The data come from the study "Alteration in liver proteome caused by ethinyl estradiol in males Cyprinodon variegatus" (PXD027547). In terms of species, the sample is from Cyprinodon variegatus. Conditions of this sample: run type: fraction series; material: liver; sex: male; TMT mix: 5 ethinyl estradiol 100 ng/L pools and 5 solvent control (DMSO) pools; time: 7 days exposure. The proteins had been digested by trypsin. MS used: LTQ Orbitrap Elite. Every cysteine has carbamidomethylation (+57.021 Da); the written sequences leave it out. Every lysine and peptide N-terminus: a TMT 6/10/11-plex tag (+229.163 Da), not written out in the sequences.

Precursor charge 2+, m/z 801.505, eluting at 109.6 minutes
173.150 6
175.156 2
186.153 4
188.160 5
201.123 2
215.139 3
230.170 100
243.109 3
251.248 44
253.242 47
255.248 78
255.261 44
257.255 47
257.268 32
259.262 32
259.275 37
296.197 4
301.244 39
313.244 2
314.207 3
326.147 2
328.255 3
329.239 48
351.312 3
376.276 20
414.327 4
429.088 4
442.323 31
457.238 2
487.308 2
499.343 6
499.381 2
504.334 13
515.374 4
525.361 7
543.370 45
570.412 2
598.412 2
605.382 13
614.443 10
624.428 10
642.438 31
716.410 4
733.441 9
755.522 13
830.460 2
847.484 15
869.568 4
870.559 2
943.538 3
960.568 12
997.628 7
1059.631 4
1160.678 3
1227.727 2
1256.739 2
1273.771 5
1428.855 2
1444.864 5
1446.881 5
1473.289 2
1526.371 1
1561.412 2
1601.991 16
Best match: VLTVINQTQK
Confidence: near certain, 99%
Other candidates: n/a
PTMs: only the fixed ones
Formula: C66[13C]8H130N16[15N]2O20
Calculated mass: 1600.9918 Da
Share of listed intensity explained: 53%
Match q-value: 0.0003
Order not fixed by the main ion series: none
Fragment ions: 230.17 = tag ion, 296.20 = int(LTV-H2O), 301.24 = a(1)+, 314.21 = int(LTV), 329.24 = b(1)+, 376.28 = y(1)+, 414.33 = a(2)+, 442.32 = b(2)+, 457.24 = int(INQT), 487.31 = y(2)-NH3+, 504.33 = y(2)+, 515.37 = a(3)+, 525.36 = b(3)-H2O+, 543.37 = b(3)+, 605.38 = y(3)+, 614.44 = a(4)+, 624.43 = b(4)-H2O+, 642.44 = b(4)+, 716.41 = y(4)-NH3+, 733.44 = y(4)+, 755.52 = b(5)+, 830.46 = y(5)-NH3+, 847.48 = y(5)+, 869.57 = b(6)+, 943.54 = y(6)-NH3+, 960.57 = y(6)+, 997.63 = b(7)+, 1059.63 = y(7)+, 1160.68 = y(8)+, 1256.74 = y(9)-NH3+, 1273.77 = y(9)+, 1601.99 = prec+